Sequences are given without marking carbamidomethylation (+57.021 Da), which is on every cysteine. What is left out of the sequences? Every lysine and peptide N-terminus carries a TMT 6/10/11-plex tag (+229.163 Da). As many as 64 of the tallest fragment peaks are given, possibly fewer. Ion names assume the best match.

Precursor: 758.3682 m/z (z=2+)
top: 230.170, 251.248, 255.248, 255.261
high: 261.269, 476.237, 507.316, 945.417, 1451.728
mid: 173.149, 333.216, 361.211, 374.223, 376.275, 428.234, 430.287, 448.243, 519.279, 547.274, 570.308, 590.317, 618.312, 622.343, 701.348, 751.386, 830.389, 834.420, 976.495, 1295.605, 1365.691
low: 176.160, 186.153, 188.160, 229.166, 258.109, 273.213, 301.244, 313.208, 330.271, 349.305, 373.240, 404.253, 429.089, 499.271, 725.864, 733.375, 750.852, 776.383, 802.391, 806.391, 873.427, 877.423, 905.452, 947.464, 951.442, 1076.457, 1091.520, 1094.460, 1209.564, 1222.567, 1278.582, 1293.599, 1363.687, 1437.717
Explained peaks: 376.275 (y1), 507.316 (y2), 622.343 (y3), 751.386 (y4), 361.211 (b1), 476.237 (b2), 547.274 (b3), 618.312 (b4), 733.375 (y4-H2O), 834.420 (y5-CH4SO), 951.442 (y6-H2O), 976.495 (y7-CH4SO), 1091.520 (y8-CH4SO), 701.348 (b5-CH4SO), 830.389 (b6-CH4SO), 945.417 (b7-CH4SO), 1076.457 (b8-CH4SO), 333.216 (a1), 448.243 (a2), 519.279 (a3), 590.317 (a4), 258.109 (internal-DAA), 230.170 (whole tag)
Call: MDAAM[+15.9949]EDMK, almost certain
Modified residues: oxidation on M5
Molecular formula: C56[13C]8H108N12[15N]2O21S3
Calculated monoisotopic mass: 1514.7185 Da
Mass error: +2.2 ppm
Intensity explained: 37%
Bonds covered: 8 of 8
Neutral mass: 1514.722 Da
Order not fixed by the main ion series: none

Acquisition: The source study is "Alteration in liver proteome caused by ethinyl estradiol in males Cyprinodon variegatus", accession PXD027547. Taxonomy: Cyprinodon variegatus. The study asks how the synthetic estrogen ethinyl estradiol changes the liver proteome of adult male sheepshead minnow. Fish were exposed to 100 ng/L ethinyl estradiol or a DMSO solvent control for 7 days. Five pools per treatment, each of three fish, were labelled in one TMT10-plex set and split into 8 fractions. The sample: run type: fraction series; material: liver; sex: male; TMT mix: 5 ethinyl estradiol 100 ng/L pools and 5 solvent control (DMSO) pools; time: 7 days exposure. Protease for the digest: trypsin. Recorded on LTQ Orbitrap Elite.